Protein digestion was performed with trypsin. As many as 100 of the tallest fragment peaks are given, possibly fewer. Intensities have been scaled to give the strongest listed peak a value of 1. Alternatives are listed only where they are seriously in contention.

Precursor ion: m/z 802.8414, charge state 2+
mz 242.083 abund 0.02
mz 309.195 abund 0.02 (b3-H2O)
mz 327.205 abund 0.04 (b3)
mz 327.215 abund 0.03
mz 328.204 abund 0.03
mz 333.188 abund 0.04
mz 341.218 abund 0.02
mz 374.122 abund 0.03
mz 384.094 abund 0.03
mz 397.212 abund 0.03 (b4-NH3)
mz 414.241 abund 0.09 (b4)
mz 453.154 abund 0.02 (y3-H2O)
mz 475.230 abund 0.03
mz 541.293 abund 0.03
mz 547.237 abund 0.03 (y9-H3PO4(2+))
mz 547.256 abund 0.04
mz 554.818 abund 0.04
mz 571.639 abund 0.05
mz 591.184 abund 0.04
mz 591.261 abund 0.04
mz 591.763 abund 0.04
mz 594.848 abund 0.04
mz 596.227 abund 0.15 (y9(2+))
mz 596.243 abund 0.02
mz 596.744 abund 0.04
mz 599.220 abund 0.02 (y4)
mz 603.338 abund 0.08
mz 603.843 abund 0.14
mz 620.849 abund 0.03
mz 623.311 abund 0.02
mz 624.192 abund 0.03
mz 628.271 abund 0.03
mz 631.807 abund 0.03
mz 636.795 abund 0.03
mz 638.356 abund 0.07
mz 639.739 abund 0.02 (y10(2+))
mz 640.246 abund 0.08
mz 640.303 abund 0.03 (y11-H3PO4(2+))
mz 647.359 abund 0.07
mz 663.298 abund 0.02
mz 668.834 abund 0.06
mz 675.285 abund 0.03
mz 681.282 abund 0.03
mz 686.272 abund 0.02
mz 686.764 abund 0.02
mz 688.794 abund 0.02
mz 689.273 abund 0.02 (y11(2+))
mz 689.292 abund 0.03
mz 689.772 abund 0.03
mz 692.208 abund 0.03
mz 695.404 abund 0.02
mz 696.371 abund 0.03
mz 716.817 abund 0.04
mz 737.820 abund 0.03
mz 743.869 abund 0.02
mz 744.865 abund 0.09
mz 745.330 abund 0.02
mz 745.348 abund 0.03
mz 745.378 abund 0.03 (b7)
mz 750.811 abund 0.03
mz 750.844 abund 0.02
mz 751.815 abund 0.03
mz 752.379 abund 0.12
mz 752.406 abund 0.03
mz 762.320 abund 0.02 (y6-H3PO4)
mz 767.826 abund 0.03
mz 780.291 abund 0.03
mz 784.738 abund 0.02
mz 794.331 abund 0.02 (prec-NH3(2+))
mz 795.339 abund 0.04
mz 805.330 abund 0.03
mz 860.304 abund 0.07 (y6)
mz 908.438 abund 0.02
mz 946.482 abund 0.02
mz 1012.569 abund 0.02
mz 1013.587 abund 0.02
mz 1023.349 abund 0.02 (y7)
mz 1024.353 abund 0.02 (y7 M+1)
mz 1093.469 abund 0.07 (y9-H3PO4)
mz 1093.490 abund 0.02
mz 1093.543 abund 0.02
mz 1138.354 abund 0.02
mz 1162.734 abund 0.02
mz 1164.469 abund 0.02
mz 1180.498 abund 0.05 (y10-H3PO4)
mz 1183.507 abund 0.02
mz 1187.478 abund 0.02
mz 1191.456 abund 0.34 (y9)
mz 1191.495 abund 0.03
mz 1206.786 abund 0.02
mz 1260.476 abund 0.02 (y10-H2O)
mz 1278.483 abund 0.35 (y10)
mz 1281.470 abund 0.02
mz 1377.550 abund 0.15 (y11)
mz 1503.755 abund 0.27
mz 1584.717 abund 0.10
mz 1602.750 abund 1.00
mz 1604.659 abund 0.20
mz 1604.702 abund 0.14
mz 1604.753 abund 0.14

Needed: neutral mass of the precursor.
1603.668 Da. Working: subtract the proton mass 1.00728 from the m/z, then multiply by 2.

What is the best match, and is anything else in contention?
NLVSPAYC[Carbamidomethyl]TQES[Phospho]R, high

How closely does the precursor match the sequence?
Theoretical m/z 802.8424; mass error -1.2 ppm.

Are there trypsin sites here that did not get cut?
The peptide contains none.

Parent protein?
Gamma-taxilin (TXLNG, Q9NUQ3), residues 94 to 106.

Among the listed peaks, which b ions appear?
b3, b4 and b7.